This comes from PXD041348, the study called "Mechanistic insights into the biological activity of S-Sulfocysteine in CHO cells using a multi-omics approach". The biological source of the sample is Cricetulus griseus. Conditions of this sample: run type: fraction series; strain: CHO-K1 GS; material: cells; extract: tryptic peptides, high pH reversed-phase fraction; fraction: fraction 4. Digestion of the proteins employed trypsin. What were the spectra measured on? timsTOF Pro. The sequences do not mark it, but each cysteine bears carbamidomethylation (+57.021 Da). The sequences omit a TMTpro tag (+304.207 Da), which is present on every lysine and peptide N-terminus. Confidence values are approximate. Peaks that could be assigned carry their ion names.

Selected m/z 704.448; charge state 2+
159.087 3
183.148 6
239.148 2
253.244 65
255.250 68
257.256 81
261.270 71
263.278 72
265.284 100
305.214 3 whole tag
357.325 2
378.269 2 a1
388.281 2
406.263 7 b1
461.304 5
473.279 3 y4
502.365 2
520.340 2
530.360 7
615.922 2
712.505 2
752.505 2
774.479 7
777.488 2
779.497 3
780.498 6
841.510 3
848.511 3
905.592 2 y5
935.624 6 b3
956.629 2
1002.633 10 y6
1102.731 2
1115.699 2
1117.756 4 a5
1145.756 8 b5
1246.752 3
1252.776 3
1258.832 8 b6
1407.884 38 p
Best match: TPKPLLM (more likely than not)
Neutral mass: 1406.881 Da